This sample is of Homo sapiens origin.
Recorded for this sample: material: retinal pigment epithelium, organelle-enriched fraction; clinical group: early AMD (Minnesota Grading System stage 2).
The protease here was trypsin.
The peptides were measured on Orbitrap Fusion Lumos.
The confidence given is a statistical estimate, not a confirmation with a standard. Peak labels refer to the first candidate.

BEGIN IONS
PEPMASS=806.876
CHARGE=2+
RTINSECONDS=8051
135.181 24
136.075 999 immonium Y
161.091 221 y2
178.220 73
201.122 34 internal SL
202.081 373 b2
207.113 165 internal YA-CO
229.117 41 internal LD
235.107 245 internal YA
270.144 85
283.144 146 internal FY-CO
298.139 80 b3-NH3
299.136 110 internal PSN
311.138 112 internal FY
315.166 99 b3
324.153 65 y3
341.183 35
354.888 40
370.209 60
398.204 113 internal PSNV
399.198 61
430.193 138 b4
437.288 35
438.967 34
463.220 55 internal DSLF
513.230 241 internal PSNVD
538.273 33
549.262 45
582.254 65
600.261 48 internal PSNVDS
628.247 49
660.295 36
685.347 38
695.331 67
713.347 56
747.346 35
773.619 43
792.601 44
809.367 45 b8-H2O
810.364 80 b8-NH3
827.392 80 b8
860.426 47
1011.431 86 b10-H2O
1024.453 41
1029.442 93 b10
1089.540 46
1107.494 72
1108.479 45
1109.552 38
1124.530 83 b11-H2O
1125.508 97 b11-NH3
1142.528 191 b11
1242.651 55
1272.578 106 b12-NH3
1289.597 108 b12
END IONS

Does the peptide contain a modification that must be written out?
No modifications to list.

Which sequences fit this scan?
1) SNLDPSNVDSLFYAA, 98%

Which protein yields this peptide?
Dolichyl-diphosphooligosaccharide--protein glycosyltransferase subunit 2 (RPN2, P04844), residues 77 to 91.